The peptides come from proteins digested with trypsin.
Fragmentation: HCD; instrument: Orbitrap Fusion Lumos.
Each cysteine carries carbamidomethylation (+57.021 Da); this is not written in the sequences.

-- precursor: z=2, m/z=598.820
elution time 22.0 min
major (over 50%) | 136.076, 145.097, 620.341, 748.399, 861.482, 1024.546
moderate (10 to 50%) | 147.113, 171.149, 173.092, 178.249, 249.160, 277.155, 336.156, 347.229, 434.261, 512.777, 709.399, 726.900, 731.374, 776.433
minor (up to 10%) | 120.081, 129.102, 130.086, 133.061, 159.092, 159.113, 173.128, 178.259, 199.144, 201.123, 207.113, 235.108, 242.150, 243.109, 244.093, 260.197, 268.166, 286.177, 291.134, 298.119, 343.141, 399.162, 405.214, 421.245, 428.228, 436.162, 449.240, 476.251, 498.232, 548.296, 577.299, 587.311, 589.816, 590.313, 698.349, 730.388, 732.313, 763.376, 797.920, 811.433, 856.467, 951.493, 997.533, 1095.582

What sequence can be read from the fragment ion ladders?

The precursor sits at m/z 598.820 with charge 2+, so the neutral mass is 1195.625 Da.

The y series is read from the C-terminus and starts from water plus a proton (19.018):
y1 147.113: +128.095 = K
y2 260.197: +113.084 = L/I
y3 347.229: +87.032 = S
y4 434.261: +87.032 = S
y5 620.341: +186.080 = W
y6 748.399: +128.058 = Q
y7 861.482: +113.083 = L/I
y8 1024.546: +163.064 = Y
y9 1095.582: +71.036 = A
From the final y ion to the whole peptide (MH+): 101.05 = T

b ions in order from the N-terminus, measured from a proton (1.007):
b2 173.092: +172.085 = a gap consistent with A + T
b3 336.156: +163.064 = Y
b4 449.240: +113.084 = L/I
b5 577.299: +128.059 = Q
b6 763.376: +186.077 = W

Peptide: TAYLQWSSLK | calculated mass: 1195.624 Da. The steps do not tell L from I, so the letters chosen there are not shown by the ladders.

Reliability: 99%
Fragment annotation:
y8 1024.546
y6 748.399
y7 861.482
Imm-Y 136.076
a2 145.097
y5 620.341
b2 173.092
y8 2+ 512.777
b3 336.156
y4 434.261
internal YL-CO 249.160
y6-NH3 731.374
y3 347.229
internal YL 277.155
y1 147.113
b4 449.240
y6-H2O 730.388
internal YLQ 405.214
internal SL-CO 173.128
internal LQ 242.150
y9 1095.582
internal SL 201.123
y2 260.197
b5 577.299
internal AY-CO 207.113
p-H2O 2+ 13C 590.313
y1-H2O 129.102
p-H2O 2+ 589.816
internal AYLQ 476.251
y1-NH3 130.086
internal AY 235.108
b6 763.376
internal LQW 428.228
a4 421.245
Imm-W 159.092
y9 2+ 548.296